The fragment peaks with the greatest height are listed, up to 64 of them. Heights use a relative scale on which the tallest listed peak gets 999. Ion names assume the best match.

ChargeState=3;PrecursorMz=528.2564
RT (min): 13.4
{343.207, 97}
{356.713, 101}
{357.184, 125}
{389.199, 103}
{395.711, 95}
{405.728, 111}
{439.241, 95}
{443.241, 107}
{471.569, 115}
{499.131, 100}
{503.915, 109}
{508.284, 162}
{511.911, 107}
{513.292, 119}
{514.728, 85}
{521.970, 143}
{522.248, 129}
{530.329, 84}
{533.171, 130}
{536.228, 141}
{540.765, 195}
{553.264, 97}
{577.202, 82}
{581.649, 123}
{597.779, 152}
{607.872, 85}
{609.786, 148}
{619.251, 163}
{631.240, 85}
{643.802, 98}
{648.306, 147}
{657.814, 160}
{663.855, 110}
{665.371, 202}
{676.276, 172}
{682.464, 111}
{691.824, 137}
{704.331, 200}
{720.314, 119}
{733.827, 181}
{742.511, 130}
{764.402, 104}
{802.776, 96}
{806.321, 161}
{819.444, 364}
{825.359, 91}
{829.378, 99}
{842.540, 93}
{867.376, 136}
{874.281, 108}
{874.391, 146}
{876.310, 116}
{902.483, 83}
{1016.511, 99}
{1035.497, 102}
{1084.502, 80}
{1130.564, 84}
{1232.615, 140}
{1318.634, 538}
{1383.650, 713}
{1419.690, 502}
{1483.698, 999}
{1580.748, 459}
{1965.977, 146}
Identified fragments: y3 = 343.21 | y7 = 819.44 | y9++ = 540.77 | y10++ = 597.78 | y11++ = 648.31 | y12++ = 691.82 | y13 = 1483.70 | b4 = 389.20 | y8-CH4SO = 902.48 | y10-CH4SO = 1130.56 | y12-CH4SO = 1318.63 | y13-CH4SO = 1419.69 | y13-NH3++ = 733.83 | prec-H2O+++ = 522.25
Sequence: VTSTNNM[Oxidation]AYNKAPR
Match probability: 99%
Alternatives: nothing close
Modified residues: oxidation on M7
Molecular formula: C65H107N21O23S
Precursor mass error: -6.0 ppm
Intensity explained: 35%
Bond coverage: 7 of 13
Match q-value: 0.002
Organism: Homo sapiens

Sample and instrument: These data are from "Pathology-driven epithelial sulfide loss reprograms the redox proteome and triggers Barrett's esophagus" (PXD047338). The sample is from Homo sapiens. Conditions of this sample: material: esophageal biopsy. The peptides come from proteins digested with trypsin. Tandem mass spectra were obtained on timsTOF Pro 2.